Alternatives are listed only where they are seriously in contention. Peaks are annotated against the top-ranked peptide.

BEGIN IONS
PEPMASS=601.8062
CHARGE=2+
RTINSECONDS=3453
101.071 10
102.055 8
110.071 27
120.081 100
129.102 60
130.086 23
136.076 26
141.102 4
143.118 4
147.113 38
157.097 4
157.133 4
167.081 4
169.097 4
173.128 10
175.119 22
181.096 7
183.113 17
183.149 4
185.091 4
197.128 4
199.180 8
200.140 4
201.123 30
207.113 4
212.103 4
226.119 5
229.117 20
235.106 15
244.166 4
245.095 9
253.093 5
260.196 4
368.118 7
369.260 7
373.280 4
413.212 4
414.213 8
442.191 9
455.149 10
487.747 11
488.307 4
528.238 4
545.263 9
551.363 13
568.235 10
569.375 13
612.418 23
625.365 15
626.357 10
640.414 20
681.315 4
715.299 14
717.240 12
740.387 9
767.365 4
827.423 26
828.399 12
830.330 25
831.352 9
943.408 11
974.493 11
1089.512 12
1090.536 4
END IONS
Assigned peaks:
ion	m/z
y1	147.113
y2	260.196
y3	373.280
y4	488.307
y5	625.365
y6	740.387
y7	827.423
y7++	414.213
y8	974.493
y8++	487.747
y9	1089.512
y9++	545.263
b2	229.117
b6	715.299
b7	830.330
b8	943.408
y1-H2O	129.102
y1-NH3	130.086
a2	201.123
int. FS-CO	207.113
int. FS	235.106
int. DH	253.093
int. DHD	368.118
int. SDHD	455.149
immonium H	110.071
immonium F	120.081
Peptide: LDFSDHDLLK, 99%
Modified residues: none; Formula: C54H83N13O18; Calculated monoisotopic mass: 1201.5979 Da; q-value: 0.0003; Neutral mass: 1201.598 Da; Order not fixed by the main ion series: none

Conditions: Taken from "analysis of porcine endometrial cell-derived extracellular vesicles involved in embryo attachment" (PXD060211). The sample comes from Sus scrofa domesticus. Sample conditions: strain: primary endometrial cells; material: extracellular vesicles from cell culture medium; medium: DMEM without fetal bovine serum. The digest was prepared with trypsin. Instrument used: Q Exactive.